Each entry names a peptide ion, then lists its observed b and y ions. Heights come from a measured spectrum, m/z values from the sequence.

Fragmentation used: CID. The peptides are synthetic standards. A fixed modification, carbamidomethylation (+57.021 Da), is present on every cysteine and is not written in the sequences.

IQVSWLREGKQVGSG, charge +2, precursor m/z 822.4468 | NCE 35
242.150; 11 b2
341.218; 18 b3
381.193; 1 y8 2+
428.250; 10 b4
442.261; 5 b7 2+
447.220; 13 y5
459.244; 6 y9 2+
515.786; 8 y10 2+
535.293; 9 b9 2+
575.315; 12 y6
599.341; 25 b10 2+
614.330; 22 b5
632.336; 41 y7
652.341; 37 y12 2+
663.370; 100 b11 2+
701.875; 57 y13 2+
712.904; 80 b12 2+
741.415; 19 b13 2+
761.379; 22 y8
765.905; 34 y14 2+
784.931; 70 b14 2+
883.515; 29 b7
917.480; 34 y9
1012.557; 21 b8
1030.564; 26 y10
1069.579; 13 b9
1197.674; 67 b10
1216.643; 24 y11
1303.675; 35 y12
1325.732; 23 b11
1402.744; 23 y13
1424.801; 2 b12

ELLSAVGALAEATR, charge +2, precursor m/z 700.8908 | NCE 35
243.134; 4 b2
276.167; 7 y2
347.204; 11 y3
356.218; 3 b3
366.206; 1 y7 2+
443.250; 2 b4
444.251; 1 y9 2+
476.246; 36 y4
514.287; 10 b5
523.285; 1 y11 2+
547.283; 39 y5
579.828; 10 y12 2+
613.356; 31 b6
636.370; 1 y13 2+
660.367; 29 y6
670.377; 9 b7
731.405; 23 y7
741.414; 9 b8
788.426; 100 y8
854.498; 19 b9
887.495; 42 y9
925.535; 21 b10
958.532; 13 y10
1045.564; 21 y11
1054.578; 8 b11
1125.615; 8 b12
1158.648; 5 y12
1226.663; 4 b13

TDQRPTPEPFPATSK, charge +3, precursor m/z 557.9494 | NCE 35
203.618; 1 y4 2+
217.082; 14 b2
234.145; 1 y2
251.124; 1 b4 2+
252.145; 3 y5 2+
299.651; 1 b5 2+
335.193; 1 y3
345.140; 1 b3
350.175; 7 b6 2+
374.205; 83 y7 2+
398.701; 5 b7 2+
406.230; 1 y4
463.222; 72 b8 2+
487.253; 27 y9 2+
501.242; 9 b4
503.282; 39 y5
511.749; 7 b9 2+
537.777; 13 y10 2+
585.283; 17 b10 2+
586.303; 7 y11 2+
598.294; 2 b5
633.809; 1 b11 2+
650.351; 6 y6
664.354; 7 y12 2+
669.328; 1 b12 2+
699.342; 36 b6
719.852; 18 b13 2+
728.383; 39 y13 2+
747.404; 100 y7
763.368; 1 b14 2+
785.897; 6 y14 2+
796.395; 1 b7
876.446; 3 y8
925.437; 33 b8
973.499; 4 y9
1074.547; 1 y10
1169.559; 1 b10
1171.599; 1 y11

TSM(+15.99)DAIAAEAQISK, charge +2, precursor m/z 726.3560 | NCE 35
234.145; 4 y2
336.122; 1 b3
347.229; 6 y3
409.224; 1 y8 2+
451.149; 5 b4
475.287; 8 y4
501.285; 1 y10 2+
522.186; 10 b5
546.325; 19 y5
632.316; 10 y12 2+
635.271; 25 b6
675.367; 22 y6
706.308; 13 b7
746.404; 41 y7
777.345; 8 b8
817.441; 100 y8
906.387; 9 b9
930.525; 37 y9
977.424; 7 b10
1001.563; 9 y10
1105.483; 6 b11
1116.589; 10 y11
1218.567; 9 b12
1263.625; 1 y12
1305.599; 4 b13

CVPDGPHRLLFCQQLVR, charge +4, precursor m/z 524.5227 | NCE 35
175.119; 6 y1
194.139; 1 y3 2+
258.169; 4 y4 2+
260.106; 61 b2
274.187; 13 y2
307.145; 1 b8 3+
322.198; 2 y5 2+
357.159; 2 b3
382.163; 3 b7 2+
382.534; 3 b10 3+
387.271; 41 y3
402.213; 10 y6 2+
431.557; 6 b11 3+
444.924; 3 y10 3+
460.214; 9 b8 2+
472.186; 25 b4
475.747; 11 y7 2+
484.901; 19 b12 3+
490.610; 19 y11 3+
515.330; 100 y4
527.587; 1 b13 3+
529.208; 1 b5
532.289; 1 y8 2+
570.273; 18 b14 3+
573.298; 8 b10 2+
607.968; 37 b15 3+
626.260; 5 b6
640.991; 6 b16 3+
643.389; 19 y5
645.684; 15 y16 3+
646.832; 13 b11 2+
666.882; 16 y10 2+
726.847; 10 b12 2+
735.412; 11 y11 2+
763.319; 3 b7
790.877; 4 b13 2+
803.419; 9 y6
812.449; 11 y13 2+
854.906; 8 b14 2+
869.962; 3 y14 2+
918.489; 1 y15 2+
919.420; 1 b8
950.488; 7 y7
968.023; 1 y16 2+
1063.572; 1 y8
1145.588; 1 b10
1176.656; 1 y9

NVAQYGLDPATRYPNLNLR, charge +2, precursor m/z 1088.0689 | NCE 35
402.246; 1 y3
413.214; 1 b4
515.330; 1 y4
573.823; 1 y9 2+
576.278; 1 b5
609.341; 1 y10 2+
629.373; 1 y5
633.299; 1 b6
657.867; 100 y11 2+
715.381; 1 y12 2+
725.360; 1 b13 2+
726.426; 5 y6
746.383; 1 b7
800.434; 2 y14 2+
861.410; 4 b8
887.450; 1 b16 2+
889.489; 5 y7
944.471; 1 b17 2+
945.995; 1 y16 2+
958.463; 1 b9
981.513; 1 y17 2+
1029.500; 1 b10
1031.047; 1 y18 2+
1045.590; 1 y8
1130.548; 1 b11
1146.638; 1 y9
1217.675; 1 y10
1286.649; 1 b12
1314.728; 21 y11
1429.755; 1 y12
1449.712; 1 b13
1542.839; 1 y13
1546.765; 1 b14
1599.860; 1 y14
1660.808; 1 b15
1762.923; 1 y15
1773.892; 1 b16
1887.935; 1 b17

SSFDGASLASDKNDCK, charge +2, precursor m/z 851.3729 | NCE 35
307.143; 58 y2
322.140; 1 b3
422.170; 7 y3
437.167; 4 b4
469.206; 4 y8 2+
494.188; 3 b5
525.748; 3 y9 2+
536.213; 19 y4
565.225; 8 b6
569.264; 6 y10 2+
583.770; 2 b12 2+
604.782; 5 y11 2+
633.293; 87 y12 2+
652.257; 5 b7
664.308; 57 y5
690.807; 19 y13 2+
698.305; 4 b14 2+
764.341; 29 y14 2+
765.341; 10 b8
778.320; 3 b15 2+
779.335; 25 y6
807.857; 9 y15 2+
836.378; 10 b9
866.367; 60 y7
923.411; 4 b10
937.404; 96 y8
1038.438; 12 b11
1050.488; 39 y9
1137.521; 74 y10
1166.532; 6 b12
1208.558; 8 y11
1265.579; 24 y12
1280.575; 7 b13
1380.606; 8 y13
1395.602; 100 b14
1527.674; 1 y14
1555.633; 7 b15

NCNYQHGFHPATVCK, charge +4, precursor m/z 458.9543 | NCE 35
136.075; 1 imm. Y
147.113; 2 y1
254.133; 2 y4 2+
271.474; 1 y7 3+
275.081; 8 b2
289.652; 1 y5 2+
307.143; 1 y2
320.497; 1 y8 3+
338.178; 45 y6 2+
339.504; 4 y9 3+
385.191; 9 y10 3+
386.823; 4 b9 3+
389.124; 2 b3
406.212; 5 y3
419.174; 7 b10 3+
427.877; 89 y11 3+
442.853; 16 b11 3+
476.535; 3 b12 3+
480.242; 1 y8 2+
482.231; 29 y12 3+
507.260; 13 y4
508.753; 18 y9 2+
511.201; 1 b8 2+
520.245; 100 y13 3+
552.187; 2 b4
562.901; 4 b14 3+
573.589; 48 y14 3+
577.282; 87 y10 2+
578.297; 8 y5
579.730; 37 b9 2+
641.311; 2 y11 2+
663.775; 1 b11 2+
675.349; 4 y6
680.246; 2 b5
714.299; 2 b12 2+
722.843; 1 y12 2+
763.833; 2 b13 2+
812.408; 1 y7
859.880; 1 y14 2+
874.326; 1 b7
1021.394; 1 b8

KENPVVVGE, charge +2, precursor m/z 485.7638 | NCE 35
148.060; 8 y1
205.082; 45 y2
235.124; 1 b4 2+
258.145; 1 b2
284.658; 1 b5 2+
304.150; 39 y3
334.192; 3 b6 2+
372.188; 10 b3
383.727; 8 b7 2+
403.219; 20 y4
412.237; 20 b8 2+
469.241; 3 b4
502.287; 1 y5
568.309; 21 b5
599.340; 13 y6
667.377; 74 b6
713.383; 2 y7
766.446; 100 b7
823.467; 15 b8
842.425; 1 y8

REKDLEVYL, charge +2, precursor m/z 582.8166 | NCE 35
265.140; 1 b4 2+
286.151; 3 b2
295.165; 50 y2
321.682; 1 b5 2+
386.203; 5 b6 2+
394.234; 6 y3
414.246; 4 b3
435.738; 26 b7 2+
440.245; 1 y7 2+
504.766; 2 y8 2+
517.269; 81 b8 2+
523.276; 2 y4
529.273; 25 b4
636.360; 5 y5
642.357; 6 b5
751.387; 1 y6
771.400; 26 b6
870.468; 100 b7
879.482; 1 y7
1008.525; 1 y8
1033.531; 3 b8

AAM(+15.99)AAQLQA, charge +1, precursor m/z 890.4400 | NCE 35
290.117; 1 b3
331.198; 1 y3
361.154; 3 b4
432.191; 11 b5
459.256; 5 y4
530.293; 2 y5
560.250; 26 b6
601.330; 3 y6
673.334; 100 b7
748.366; 4 y7
801.392; 77 b8
819.403; 1 y8

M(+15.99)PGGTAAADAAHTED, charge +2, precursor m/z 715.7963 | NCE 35
245.095; 5 b2
263.087; 2 y2
302.117; 5 b3
359.138; 10 b4
364.135; 5 y3
415.170; 2 y8 2+
460.186; 12 b5
486.207; 5 y10 2+
501.194; 27 y4
531.223; 17 b6
534.232; 16 b12 2+
565.241; 7 y12 2+
572.231; 17 y5
584.756; 42 b13 2+
602.260; 13 b7
642.279; 9 y14 2+
643.268; 35 y6
649.278; 100 b14 2+
673.297; 11 b8
758.295; 25 y7
788.324; 25 b9
829.332; 51 y8
859.361; 8 b10
900.369; 45 y9
930.399; 12 b11
971.406; 35 y10
1067.458; 11 b12
1072.454; 10 y11
1129.476; 17 y12
1168.505; 16 b13
1186.497; 31 y13
1283.550; 5 y14